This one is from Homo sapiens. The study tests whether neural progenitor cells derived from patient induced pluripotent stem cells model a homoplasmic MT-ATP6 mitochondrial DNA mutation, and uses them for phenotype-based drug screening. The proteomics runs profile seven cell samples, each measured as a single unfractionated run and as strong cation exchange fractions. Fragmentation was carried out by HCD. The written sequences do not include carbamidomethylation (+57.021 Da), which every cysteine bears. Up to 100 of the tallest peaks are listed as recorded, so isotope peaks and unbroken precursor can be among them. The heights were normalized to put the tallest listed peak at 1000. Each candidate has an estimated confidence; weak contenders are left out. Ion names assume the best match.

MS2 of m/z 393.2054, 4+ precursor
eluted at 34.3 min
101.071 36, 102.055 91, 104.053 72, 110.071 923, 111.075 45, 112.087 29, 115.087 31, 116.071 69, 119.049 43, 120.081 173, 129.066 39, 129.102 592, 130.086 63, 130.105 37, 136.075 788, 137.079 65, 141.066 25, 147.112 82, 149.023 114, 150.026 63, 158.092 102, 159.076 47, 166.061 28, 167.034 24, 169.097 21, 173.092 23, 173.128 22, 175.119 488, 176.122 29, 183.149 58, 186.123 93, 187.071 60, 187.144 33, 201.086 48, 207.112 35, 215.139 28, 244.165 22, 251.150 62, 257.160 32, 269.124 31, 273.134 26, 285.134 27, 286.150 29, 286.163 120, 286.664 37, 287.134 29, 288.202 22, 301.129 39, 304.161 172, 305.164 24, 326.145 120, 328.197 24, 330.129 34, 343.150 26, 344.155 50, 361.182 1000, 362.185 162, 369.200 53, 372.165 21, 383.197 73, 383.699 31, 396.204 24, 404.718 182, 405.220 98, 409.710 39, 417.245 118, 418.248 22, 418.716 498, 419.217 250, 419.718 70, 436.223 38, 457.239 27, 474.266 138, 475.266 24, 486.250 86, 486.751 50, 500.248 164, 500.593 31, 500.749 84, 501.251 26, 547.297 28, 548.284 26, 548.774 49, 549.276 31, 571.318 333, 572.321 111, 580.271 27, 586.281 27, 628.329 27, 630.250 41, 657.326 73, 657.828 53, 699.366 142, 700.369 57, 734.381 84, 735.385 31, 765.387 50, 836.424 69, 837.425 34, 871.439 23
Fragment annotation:
101.071	a2
102.055	imm E
110.071	imm H
111.075	imm H isotope
112.087	imm R-17
120.081	b3-18^2
129.066	b2
136.075	imm Y
137.079	imm Y isotope
158.092	y1-17
159.076	internal GE-28
173.092	internal AE-28
175.119	y1
176.122	y1 isotope
186.123	internal GK
187.071	internal GE
201.086	internal AE
251.150	internal LH
257.160	b3
273.134	internal HY-28
285.134	b6-17^2
286.150	y2-18
286.163	y5^2
286.664	y5^2 isotope
287.134	y2-17
301.129	internal HY
304.161	y2
305.164	y2 isotope
328.197	b4
330.129	internal AEE
344.155	y3-17
361.182	y3
362.185	y3 isotope
409.710	b8-18^2
418.716	b8^2
419.217	b8^2 isotope
419.718	b8^2 2nd isotope
436.223	y7^2
457.239	b5
474.266	y4
475.266	y4 isotope
500.248	b9^2
500.749	b9^2 isotope
501.251	b9^2 2nd isotope
548.284	y9-18^2
548.774	b10^2
549.276	b10^2 isotope
571.318	y5
572.321	y5 isotope
586.281	b6
657.326	y11^2
657.828	y11^2 isotope
699.366	b7
700.369	b7 isotope
734.381	y6
735.385	y6 isotope
836.424	b8
837.425	b8 isotope
871.439	y7
Assignment: AGKAEELHYPLGER, 0.99
Elemental formula: C69H108N20O22; Calculated mass: 1568.7947 Da; Precursor error: -1.4 ppm; Share of listed intensity explained: 74%; Precursor neutral mass: 1568.792 Da